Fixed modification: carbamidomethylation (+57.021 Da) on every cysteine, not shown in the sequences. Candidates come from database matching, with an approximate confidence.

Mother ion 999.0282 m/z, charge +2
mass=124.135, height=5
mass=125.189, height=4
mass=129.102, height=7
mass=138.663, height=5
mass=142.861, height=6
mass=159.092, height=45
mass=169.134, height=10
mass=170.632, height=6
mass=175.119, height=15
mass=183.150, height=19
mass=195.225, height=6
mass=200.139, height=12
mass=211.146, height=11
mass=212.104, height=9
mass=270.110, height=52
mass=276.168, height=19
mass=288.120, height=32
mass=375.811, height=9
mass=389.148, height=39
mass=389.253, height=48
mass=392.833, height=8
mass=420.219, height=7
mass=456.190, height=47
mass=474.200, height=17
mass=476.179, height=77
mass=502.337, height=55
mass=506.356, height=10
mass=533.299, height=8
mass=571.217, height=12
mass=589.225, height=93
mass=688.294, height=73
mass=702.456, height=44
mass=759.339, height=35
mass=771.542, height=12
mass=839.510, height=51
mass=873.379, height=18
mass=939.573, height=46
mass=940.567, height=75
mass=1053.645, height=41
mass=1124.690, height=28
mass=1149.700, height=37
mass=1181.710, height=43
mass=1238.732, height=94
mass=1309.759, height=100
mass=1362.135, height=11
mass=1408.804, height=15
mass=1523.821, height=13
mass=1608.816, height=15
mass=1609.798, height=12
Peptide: [+42.0106]-ASSWDVAGGALTHSLLLTR (confident, 99%)
PTMs: acetylation on the N-terminus
Formula: C88H141N25O28
Precursor mass error: +2.0 ppm
Share of listed intensity explained: 80%
Bond coverage: 15 of 18
Protein: ATPase PAAT (PAAT, Q9H8K7)
Organism: Homo sapiens
Precursor neutral mass: 1996.042 Da
Interpreted peaks: y1 at 175.119, y2 at 276.168, y3 at 389.253, y4 at 502.337, y6 at 702.456, y7 at 839.510, y8 at 940.567, y9 at 1053.645, y10 at 1124.690, y11 at 1181.710, y12 at 1238.732, y13 at 1309.759, b3 at 288.120, b4 at 474.200, b5 at 589.225, b6 at 688.294, b7 at 759.339, b9 at 873.379, b16 at 1608.816, b3-H2O at 270.110, b4-H2O at 456.190, b5-H2O at 571.217, internal-SWD at 389.148, internal-SSWD at 476.179, imm W at 159.092

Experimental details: The sample analysed here came from Homo sapiens. Fragmentation used: HCD.